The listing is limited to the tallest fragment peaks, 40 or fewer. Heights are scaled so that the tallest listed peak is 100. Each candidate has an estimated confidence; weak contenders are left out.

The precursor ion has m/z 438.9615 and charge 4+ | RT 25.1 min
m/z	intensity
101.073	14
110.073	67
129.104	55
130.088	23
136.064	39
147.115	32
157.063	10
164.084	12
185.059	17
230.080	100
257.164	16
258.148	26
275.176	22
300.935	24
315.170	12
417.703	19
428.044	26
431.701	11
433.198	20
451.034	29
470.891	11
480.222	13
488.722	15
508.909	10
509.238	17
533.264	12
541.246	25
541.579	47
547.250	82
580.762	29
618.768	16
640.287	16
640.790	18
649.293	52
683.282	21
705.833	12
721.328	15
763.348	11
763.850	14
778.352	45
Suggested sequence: LNN[Deamidated]IHTSGHGGMEEQK
Estimated probability: 55%
Next best: LN[Deamidated]NIHTSGHGGMEEQK [40%]
Measured neutral mass: 1751.817 Da
Interpreted peaks, assuming the first: 147.115 = y1 +K; 275.176 = y2 +Q; 533.264 = y4 +EE; 721.328 = y6 +GM; 778.352 = y7 +G; 580.762 = y11^2; 649.293 = y12^2 +H; 433.198 = y12^3; 705.833 = y13^2 +I; 470.891 = y13^3; 763.348 = y14^2 +N[Deamidated]; 509.238 = y14^3; 547.250 = y15^3 +N; 129.104 = y1-H2O; 130.088 = y1-NH3; 257.164 = y2-H2O; 258.148 = y2-NH3; 640.287 = y12-H2O^2; 315.170 = a3; 230.080 = internal NN[Deamidated]; 101.073 = Imm-Q; 110.073 = Imm-H; 640.790 = y12-H2O^2 iso1; 763.850 = y14^2 iso1

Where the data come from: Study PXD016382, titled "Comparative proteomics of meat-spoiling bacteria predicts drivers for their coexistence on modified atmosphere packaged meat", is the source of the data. The digesting enzyme was trypsin. Measured on Q Exactive HF-X (HCD).